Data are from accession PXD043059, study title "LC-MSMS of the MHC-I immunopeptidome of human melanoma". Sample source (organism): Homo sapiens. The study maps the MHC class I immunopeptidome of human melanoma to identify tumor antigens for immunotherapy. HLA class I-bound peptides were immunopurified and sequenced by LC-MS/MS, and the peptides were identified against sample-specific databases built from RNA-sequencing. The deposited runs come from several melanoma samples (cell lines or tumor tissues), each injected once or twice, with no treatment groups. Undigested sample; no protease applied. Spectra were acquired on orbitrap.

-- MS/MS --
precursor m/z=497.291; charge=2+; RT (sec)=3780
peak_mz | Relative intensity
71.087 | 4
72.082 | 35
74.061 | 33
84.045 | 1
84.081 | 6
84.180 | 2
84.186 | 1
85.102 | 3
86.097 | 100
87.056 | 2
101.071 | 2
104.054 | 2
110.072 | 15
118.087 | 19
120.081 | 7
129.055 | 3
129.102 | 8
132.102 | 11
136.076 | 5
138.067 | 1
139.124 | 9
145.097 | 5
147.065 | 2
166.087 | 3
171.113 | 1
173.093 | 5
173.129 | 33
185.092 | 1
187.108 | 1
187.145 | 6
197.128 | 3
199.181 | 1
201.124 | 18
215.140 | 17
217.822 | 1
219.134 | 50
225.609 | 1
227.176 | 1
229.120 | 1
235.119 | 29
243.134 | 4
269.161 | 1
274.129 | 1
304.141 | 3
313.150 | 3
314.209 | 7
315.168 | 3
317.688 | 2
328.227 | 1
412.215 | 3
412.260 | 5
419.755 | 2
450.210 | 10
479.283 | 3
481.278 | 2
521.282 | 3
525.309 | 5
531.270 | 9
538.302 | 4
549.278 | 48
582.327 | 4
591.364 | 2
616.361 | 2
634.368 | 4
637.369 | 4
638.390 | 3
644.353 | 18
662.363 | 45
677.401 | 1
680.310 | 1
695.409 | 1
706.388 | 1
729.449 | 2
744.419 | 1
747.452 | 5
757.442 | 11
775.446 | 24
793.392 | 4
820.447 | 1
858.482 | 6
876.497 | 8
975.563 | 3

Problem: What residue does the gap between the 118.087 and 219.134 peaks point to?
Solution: The residue mass of threonine (T) is 101.048, which matches the gap of 101.047.

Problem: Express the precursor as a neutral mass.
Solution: Result 992.567 Da; calc: (m/z − 1.00728) × 2.

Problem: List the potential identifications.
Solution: HPSQVILTV 99%

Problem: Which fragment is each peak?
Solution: 86.10 -> imm L/I, 219.13 -> y2+, 549.28 -> b5+, 662.36 -> b6+, 72.08 -> imm V, 74.06 -> imm T, 235.12 -> b2+, 775.45 -> b7+, 118.09 -> y1+, 201.12 -> y2-H2O+, 644.35 -> b6-H2O+, 215.14 -> internal-LT, 110.07 -> imm H, 757.44 -> b7-H2O+, 450.21 -> b4+, 531.27 -> b5-H2O+, 876.50 -> b8+, 314.21 -> y3-H2O+, 858.48 -> b8-H2O+, 187.15 -> internal-LT-CO, 747.45 -> a7+, 634.37 -> a6+, 521.28 -> a5+, 304.14 -> b3-H2O+, 638.39 -> internal-PSQVIL, 197.13 -> internal-LT-H2O, 313.15 -> internal-PSQ, 315.17 -> internal-SQV, 101.07 -> imm Q, 227.18 -> internal-IL, 84.05 -> imm Q-NH3, 225.61 -> b4++, 185.09 -> internal-PS, 328.23 -> internal-ILT, 199.18 -> internal-IL-CO